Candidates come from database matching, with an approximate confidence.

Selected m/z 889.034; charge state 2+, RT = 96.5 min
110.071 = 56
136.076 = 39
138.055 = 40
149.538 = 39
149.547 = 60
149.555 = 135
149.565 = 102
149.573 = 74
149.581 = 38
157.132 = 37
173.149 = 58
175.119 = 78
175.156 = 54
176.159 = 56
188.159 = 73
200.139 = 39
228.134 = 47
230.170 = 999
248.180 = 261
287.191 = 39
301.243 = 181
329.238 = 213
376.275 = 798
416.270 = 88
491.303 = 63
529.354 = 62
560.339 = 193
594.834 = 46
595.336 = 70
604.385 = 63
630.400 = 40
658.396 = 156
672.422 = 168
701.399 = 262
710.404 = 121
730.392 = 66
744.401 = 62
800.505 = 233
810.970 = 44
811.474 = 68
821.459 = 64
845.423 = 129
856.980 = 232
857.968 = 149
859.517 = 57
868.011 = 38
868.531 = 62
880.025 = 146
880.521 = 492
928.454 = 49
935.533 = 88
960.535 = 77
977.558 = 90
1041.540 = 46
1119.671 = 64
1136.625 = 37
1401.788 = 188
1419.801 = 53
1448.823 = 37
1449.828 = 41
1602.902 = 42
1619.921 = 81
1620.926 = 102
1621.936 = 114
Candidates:
* [+229.1629]-VSLEYRPVIDK[+229.1629] | 0.99
Modified residues: a TMT 6/10/11-plex tag on the N-terminus and a TMT 6/10/11-plex tag on K11 | Chemical formula: C76[13C]8H139N17[15N]2O22 | Calculated mass: 1776.0551 Da | Precursor neutral mass: 1776.053 Da
Annotated peaks: 136.076 is immonium Y; 230.170 is whole tag; 301.243 is a1+; 329.238 is b1+; 376.275 is y1+; 416.270 is b2+; 491.303 is y2+; 529.354 is b3+; 560.339 is y7++; 604.385 is y3+; 630.400 is a4+; 658.396 is b4+; 701.399 is b10++; 800.505 is y5+; 821.459 is b5+; 880.025 is prec-H2O++; 880.521 is prec-NH3++; 960.535 is b6-NH3+; 977.558 is b6+; 1119.671 is y7+; 1401.788 is b10+; 1448.823 is y10+; 1449.828 is y10+ M+1

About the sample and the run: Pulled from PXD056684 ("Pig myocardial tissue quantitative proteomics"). The sample under study is from Sus scrofa domesticus. Sample details: strain: Large White; material: myocardial tissue. enzyme=trypsin. For these measurements the instrument was Orbitrap Fusion and fragmentation was done by HCD.